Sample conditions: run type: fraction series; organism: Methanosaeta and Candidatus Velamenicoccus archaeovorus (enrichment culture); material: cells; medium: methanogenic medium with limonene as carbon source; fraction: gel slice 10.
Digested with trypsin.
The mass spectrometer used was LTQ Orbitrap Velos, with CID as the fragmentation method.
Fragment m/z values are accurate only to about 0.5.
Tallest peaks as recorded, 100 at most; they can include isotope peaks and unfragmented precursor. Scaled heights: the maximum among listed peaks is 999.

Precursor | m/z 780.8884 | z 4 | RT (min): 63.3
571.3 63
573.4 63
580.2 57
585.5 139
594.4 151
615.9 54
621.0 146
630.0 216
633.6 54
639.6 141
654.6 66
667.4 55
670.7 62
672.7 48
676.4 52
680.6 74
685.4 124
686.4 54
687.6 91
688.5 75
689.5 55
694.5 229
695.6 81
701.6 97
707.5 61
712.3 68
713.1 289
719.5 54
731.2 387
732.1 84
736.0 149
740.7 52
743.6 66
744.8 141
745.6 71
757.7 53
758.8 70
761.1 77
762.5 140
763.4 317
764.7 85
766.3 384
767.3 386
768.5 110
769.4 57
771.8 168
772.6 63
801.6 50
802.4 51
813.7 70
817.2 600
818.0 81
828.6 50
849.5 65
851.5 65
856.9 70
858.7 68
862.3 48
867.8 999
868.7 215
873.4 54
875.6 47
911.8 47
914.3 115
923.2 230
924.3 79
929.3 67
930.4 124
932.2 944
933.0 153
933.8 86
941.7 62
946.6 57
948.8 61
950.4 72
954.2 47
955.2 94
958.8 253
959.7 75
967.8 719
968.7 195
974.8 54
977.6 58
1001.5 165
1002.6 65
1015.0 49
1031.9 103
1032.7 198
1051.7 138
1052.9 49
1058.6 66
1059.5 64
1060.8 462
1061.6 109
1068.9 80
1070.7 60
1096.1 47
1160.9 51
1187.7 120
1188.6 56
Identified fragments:
mz,ion
1187.7,y10+
687.6,y12++
766.3,y14++
867.8,y16++
932.2,y17++
1031.9,y19++
1060.8,y20++
571.3,b5+
930.4,b8+
1001.5,b9+
1058.6,b10+
630.0,b12++
694.5,b13++
744.8,b14++
736.0,b14-H2O++
594.4,b11++ or y10++
731.2,y21+++ or y13++
817.2,y15++ or y23+++
967.8,y18++ or b19++
1002.6,b9+ iso1
Assignment: LKEAETEEAGEAETTASSVIEAEEEVIKK (99%)
Explained intensity: 45% | Cleavages seen: 10 of 28 | Measured neutral mass: 3119.524 Da | Residues the ladder does not order: L1-E5, T6-E8, E11-A12, A16-S17, S18-V19, I20-K29